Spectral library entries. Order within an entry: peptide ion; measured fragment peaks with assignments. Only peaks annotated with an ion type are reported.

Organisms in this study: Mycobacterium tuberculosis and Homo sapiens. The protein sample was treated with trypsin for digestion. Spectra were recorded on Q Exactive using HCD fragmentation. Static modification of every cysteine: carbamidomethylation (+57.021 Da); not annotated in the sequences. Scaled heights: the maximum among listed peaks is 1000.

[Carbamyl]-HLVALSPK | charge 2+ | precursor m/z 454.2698
m=101.107 h=53 immonium K
m=110.071 h=811 immonium H
m=129.102 h=662 y_1-H2O
m=130.086 h=352 y_1-NH3
m=143.117 h=43 int. VA-CO
m=147.112 h=481 y_1
m=153.077 h=464 a_1
m=157.096 h=63 int. SP-CO
m=171.112 h=51 int. VA
m=173.128 h=126 int. LS-CO
m=181.071 h=444 b_1
m=183.113 h=56 int. LS-H2O
m=185.092 h=76 int. SP
m=185.128 h=52 int. AL
m=185.164 h=65 int. LV-CO
m=201.123 h=356 int. LS
m=213.159 h=69 int. LV
m=226.154 h=251 y_2-H2O
m=244.165 h=1000 y_2
m=272.160 h=61 int. ALS
m=284.196 h=116 int. LVA
m=294.155 h=226 b_2
m=331.196 h=320 y_3
m=371.229 h=44 int. VALS
m=393.221 h=66 b_3
m=444.284 h=54 y_4
m=464.260 h=75 b_4
m=515.319 h=228 y_5
m=614.385 h=246 y_6
m=727.468 h=165 y_7
Probability correct: 0.90